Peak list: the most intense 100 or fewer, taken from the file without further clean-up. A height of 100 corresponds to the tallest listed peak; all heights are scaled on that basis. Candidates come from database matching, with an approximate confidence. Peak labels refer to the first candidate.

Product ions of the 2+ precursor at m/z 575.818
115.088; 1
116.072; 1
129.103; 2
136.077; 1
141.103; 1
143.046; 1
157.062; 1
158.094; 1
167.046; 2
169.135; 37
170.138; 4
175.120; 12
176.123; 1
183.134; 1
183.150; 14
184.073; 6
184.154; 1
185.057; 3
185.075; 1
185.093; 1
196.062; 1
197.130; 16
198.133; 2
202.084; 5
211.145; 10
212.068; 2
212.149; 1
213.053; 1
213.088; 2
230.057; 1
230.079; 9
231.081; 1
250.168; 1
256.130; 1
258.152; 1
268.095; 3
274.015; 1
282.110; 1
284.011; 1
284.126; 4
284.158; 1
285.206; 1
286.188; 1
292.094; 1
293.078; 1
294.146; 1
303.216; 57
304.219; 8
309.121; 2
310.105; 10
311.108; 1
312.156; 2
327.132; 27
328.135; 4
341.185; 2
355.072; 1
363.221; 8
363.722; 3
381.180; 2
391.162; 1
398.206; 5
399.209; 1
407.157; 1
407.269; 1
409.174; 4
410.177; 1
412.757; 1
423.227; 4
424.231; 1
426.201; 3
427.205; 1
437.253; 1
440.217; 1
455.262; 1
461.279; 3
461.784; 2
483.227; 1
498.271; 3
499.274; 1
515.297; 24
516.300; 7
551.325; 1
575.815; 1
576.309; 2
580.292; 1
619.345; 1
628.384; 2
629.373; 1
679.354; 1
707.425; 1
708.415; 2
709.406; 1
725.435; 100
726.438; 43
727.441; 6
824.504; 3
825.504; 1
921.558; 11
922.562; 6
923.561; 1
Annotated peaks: 158.094 y1-17; 169.135 int PV-28; 170.138 int PV-28 iso1; 175.120 y1; 176.123 y1 iso1; 183.150 int PI-28; 184.154 int PI-28 iso1; 185.093 int DP-28; 197.130 int PV; 198.133 int PV iso1; 202.084 a2; 211.145 int PI; 212.068 b2-18; 212.149 int PI iso1; 213.053 b2-17; 213.088 int DP; 230.079 b2; 231.081 b2 iso1; 285.206 y2-18; 286.188 y2-17; 303.216 y2; 304.219 y2 iso1; 309.121 b3-18; 310.105 b3-17; 311.108 b3-17 iso1; 312.156 int DPV; 327.132 b3; 328.135 b3 iso1; 341.185 int PDK; 363.221 y6^2; 363.722 y6^2 iso1; 398.206 a4; 399.209 a4 iso1; 407.269 int PVPI; 409.174 b4-17; 410.177 b4-17 iso1; 412.757 y7^2; 423.227 int PIPD; 424.231 int PIPD iso1; 426.201 b4; 427.205 b4 iso1; 461.279 y8^2; 461.784 y8^2 iso1; 498.271 y4-17; 499.274 y4-17 iso1; 515.297 y4; 516.300 y4 iso1; 551.325 int PIPDK; 575.815 p^2; 619.345 int PVPIPD; 628.384 y5; 707.425 y6-18; 708.415 y6-17; 725.435 y6; 726.438 y6 iso1; 727.441 y6 iso2; 824.504 y7; 825.504 y7 iso1; 921.558 y8; 922.562 y8 iso1; 923.561 y8 iso2
Putative peptide: NDPVPIPDKR - 0.99
Mods: none | Elemental formula: C50H83N15O16 | Share of listed intensity explained: 92% | Backbone bonds with an ion: 7 of 9 | Source protein: Sin3 histone deacetylase corepressor complex component SDS3 (SUDS3, Q9H7L9) | Position in protein: 190-199 | Measured neutral mass: 1149.621 Da

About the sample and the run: Sample: Homo sapiens. Fragmented by HCD.